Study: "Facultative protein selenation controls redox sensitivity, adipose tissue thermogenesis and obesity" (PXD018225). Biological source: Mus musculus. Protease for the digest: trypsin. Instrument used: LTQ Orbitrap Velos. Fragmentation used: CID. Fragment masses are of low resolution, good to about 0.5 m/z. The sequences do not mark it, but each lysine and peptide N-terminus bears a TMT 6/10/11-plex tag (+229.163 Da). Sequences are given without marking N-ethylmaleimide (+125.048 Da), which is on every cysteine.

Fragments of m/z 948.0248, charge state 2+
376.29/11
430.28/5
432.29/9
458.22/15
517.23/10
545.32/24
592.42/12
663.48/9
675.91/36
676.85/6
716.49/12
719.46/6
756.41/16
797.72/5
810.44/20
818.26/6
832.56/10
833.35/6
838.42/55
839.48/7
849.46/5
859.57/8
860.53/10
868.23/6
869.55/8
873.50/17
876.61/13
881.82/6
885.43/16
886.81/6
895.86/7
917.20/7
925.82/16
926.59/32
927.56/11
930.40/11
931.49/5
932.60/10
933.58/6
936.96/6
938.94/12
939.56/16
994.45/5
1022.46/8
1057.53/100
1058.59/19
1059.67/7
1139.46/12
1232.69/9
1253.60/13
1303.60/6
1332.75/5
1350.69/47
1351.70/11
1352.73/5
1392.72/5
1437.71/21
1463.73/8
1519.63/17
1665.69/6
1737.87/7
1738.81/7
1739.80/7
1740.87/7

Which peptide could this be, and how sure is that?
  CSPPVPSPLASEK (prob. 0.99)

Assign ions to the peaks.
1057.53 (y8+), 838.42 (b5+), 1350.69 (y11+), 675.91 (y11++), 545.32 (b2+), 1437.71 (y12+), 810.44 (a5+), 1058.59 (y8+ M+1), 873.50 (y6+), 1519.63 (b12+), 458.22 (b1+), 1253.60 (y10+), 592.42 (y3+), 938.94 (precursor-H2O++), 1351.70 (y11+ M+1), 376.29 (y1+), 517.23 (a2+), 1232.69 (b9+), 663.48 (y4+), 1022.46 (b7+), 839.48 (b5+ M+1), 1303.60 (b10+), 719.46 (y12++), 994.45 (a7+), 430.28 (a1+), 1332.75 (y11-H2O+)

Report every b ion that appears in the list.
b1, b2, b5, b7, b9, b10 and b12.

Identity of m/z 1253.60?
m/z 1253.60 is identified as y10+, representing the last 10 residues (PVPSPLASEK), charge 1+.

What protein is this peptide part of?
Ubiquitin carboxyl-terminal hydrolase 10 (Usp10, P52479), residues 358 to 370.

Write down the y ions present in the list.
y1, y3, y4, y6, y8, y10, y11 and y12.